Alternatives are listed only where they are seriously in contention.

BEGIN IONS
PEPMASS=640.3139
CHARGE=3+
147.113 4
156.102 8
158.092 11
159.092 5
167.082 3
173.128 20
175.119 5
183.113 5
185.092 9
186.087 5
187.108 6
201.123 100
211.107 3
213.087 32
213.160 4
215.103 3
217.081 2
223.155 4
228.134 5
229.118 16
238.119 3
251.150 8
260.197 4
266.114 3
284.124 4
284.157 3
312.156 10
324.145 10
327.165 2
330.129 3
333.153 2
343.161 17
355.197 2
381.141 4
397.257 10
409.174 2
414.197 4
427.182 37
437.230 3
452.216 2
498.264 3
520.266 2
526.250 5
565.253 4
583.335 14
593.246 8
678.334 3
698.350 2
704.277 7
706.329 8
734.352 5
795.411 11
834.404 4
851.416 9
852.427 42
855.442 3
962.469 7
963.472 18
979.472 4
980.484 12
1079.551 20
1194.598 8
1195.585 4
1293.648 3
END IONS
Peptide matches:
- DINAPDVDVQGPDWHLK | very strong
Modifications: none
Molecular formula: C85H127N23O28
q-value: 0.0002
Taxon: Homo sapiens
Precursor neutral mass: 1917.920 Da
Termini: one end was not made by the enzyme
What each peak is:
201.123	a2
852.427	y7
427.182	PDVD internal
213.087	PD internal
1079.551	y9
963.472	y8-NH3
343.161	b3
229.118	b2
583.335	y4
980.484	y8
158.092	NA-CO internal
795.411	y6
324.145	WH internal
397.257	y3
312.156	PDV internal
185.092	PD-CO internal
251.150	HL internal
1194.598	y10
962.469	y8-H2O
187.108	DV-CO internal
186.087	NA internal
228.134	IN internal
526.250	PDVDV internal
159.092	immonium W
147.113	y1
223.155	HL-CO internal
414.197	b4
260.197	y2
284.124	APD internal
330.129	DVD internal
437.230	WHL internal
1293.648	y11
211.107	b2-H2O
215.103	DV internal
698.350	y5

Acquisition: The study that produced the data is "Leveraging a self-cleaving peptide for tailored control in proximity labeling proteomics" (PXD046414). The sample was taken from Homo sapiens. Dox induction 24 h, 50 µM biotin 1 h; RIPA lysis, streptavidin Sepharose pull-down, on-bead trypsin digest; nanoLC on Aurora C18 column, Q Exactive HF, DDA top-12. Sample details: material: cells; extract: streptavidin pull-down of biotinylated proteins. The digestion used trypsin. For these measurements the instrument was Q Exactive HF. The peak lists were processed by MaxQuant, which moves fragments of known charge to their 1+ m/z.